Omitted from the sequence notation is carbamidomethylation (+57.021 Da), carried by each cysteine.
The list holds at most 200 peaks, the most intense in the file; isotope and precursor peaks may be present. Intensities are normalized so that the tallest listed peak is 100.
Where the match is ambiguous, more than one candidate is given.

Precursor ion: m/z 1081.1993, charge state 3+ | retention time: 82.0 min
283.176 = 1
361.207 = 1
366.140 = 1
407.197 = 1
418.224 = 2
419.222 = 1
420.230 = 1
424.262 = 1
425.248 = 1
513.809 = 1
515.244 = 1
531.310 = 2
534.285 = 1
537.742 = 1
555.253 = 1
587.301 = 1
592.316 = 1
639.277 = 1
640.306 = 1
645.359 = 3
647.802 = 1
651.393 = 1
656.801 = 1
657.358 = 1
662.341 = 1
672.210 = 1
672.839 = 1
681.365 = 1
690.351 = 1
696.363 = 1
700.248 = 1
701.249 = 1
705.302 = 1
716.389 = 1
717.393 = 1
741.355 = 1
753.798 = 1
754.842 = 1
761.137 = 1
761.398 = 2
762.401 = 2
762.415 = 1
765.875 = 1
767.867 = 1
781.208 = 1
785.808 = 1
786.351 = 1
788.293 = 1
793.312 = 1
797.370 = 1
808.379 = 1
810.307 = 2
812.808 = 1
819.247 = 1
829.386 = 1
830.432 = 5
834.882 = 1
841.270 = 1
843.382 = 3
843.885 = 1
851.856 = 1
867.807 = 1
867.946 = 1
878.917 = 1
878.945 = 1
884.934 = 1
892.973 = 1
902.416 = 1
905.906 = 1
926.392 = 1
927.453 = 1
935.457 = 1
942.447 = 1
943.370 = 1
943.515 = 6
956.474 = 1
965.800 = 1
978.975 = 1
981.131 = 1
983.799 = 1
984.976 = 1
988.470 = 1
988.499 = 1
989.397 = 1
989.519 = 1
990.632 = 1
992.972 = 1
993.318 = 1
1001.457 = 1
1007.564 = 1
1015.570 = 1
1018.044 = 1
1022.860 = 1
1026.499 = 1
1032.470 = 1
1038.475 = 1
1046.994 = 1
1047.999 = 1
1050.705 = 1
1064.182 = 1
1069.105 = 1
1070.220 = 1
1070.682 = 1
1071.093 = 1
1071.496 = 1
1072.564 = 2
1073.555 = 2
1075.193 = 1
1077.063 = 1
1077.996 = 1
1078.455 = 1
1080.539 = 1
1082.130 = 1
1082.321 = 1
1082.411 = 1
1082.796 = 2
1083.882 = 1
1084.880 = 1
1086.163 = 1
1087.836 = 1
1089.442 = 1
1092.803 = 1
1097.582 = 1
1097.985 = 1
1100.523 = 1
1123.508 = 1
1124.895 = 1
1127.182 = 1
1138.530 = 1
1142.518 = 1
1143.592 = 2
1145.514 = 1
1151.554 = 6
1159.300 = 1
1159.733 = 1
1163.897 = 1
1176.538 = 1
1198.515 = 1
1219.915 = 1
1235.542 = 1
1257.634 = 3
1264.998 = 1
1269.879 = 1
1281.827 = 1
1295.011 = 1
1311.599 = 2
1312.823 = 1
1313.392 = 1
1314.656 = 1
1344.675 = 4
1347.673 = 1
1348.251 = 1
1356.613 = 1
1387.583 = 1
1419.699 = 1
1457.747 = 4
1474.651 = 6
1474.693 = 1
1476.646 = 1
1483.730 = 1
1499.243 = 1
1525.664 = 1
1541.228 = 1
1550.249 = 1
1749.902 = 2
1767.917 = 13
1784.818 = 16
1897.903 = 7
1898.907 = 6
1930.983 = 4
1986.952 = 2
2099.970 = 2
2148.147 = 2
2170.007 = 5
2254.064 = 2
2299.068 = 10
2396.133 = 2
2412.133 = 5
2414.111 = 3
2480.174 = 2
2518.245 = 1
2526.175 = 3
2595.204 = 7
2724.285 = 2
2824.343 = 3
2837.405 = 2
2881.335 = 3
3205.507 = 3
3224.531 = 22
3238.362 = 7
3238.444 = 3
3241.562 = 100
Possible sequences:
1. YLELKDPEYCYPNVLSNAELNANLGDVK (very strong)
Formula: C144H221N35O48S
Precursor error: +3.4 ppm
Matched intensity: 62%
Bonds covered: 20 of 27
Residues the ladder does not order: Y1-K5, P7-E8, D26-K28
What each peak is:
ion	m/z
p	3241.562
b14	1784.818
y17	1767.917
b19	2299.068
b15	1897.903
y23	2595.204
b9	1151.554
y9	943.515
b11	1474.651
b15 isotope	1898.907
y8	830.432
b18	2170.007
b20	2412.133
y13	1344.675
y14	1457.747
y18	1930.983
b25	2881.335
b24	2824.343
b13++	843.382
y12	1257.634
y6	645.359
b21	2526.175
y5	531.310
y17-H2O	1749.902
y20	2254.064
y10	1072.564
y22	2480.174
int. PEYCYP	810.307
y11	1143.592
b10	1311.599
y4	418.224
b12++	786.351
y13++	672.839
b6	762.415
y3	361.207
y7	716.389
b13++ isotope	843.885
b8	988.499
y26-NH3++	1474.693
p-H2O+++	1075.193
b16++	992.972

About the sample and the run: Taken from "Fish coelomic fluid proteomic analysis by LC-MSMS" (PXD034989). Protease for the digest: trypsin. Instrument = timsTOF Pro.